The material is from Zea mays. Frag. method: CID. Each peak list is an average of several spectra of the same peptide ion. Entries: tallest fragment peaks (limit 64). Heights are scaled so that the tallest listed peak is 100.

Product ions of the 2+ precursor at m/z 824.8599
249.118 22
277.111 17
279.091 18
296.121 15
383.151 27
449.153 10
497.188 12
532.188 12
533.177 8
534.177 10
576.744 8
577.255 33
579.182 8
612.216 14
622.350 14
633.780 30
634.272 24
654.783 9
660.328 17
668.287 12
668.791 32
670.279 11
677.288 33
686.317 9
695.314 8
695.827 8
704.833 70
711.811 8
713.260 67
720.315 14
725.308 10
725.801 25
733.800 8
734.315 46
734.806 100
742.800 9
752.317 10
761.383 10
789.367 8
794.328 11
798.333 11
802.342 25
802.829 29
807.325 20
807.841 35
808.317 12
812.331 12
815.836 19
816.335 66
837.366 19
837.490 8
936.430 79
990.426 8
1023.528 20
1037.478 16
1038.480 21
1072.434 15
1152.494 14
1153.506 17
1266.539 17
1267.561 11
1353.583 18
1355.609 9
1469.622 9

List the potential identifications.
FEGDKPYVTDNSNY (confidence 99%)

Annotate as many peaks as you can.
{"y2": 296.121, "y3": 383.151, "y4": 497.188, "y5": 612.216, "y6": 713.260, "y7": 812.331, "y9": 1072.434, "b2": 277.111, "b4": 449.153, "b5": 577.255, "b7": 837.366, "b8": 936.430, "b9": 1037.478, "b10": 1152.494, "b10(2+)": 576.744, "b11": 1266.539, "b11(2+)": 633.780, "b12": 1353.583, "b12(2+)": 677.288, "b13(2+)": 734.315, "y2-NH3": 279.091, "y7-H2O": 794.328, "y13-NH3(2+)": 742.800, "b12-H2O(2+)": 668.287, "b12-NH3(2+)": 668.791, "b13-H2O(2+)": 725.308, "b13-NH3(2+)": 725.801, "a2": 249.118, "parent-H2O(2+)": 815.836, "parent-NH3(2+)": 816.335, "b11(2+) isotope": 634.272, "b9 isotope": 1038.480, "b10 isotope": 1153.506, "b11 isotope": 1267.561}

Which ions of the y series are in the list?
y2, y3, y4, y5, y6, y7 and y9.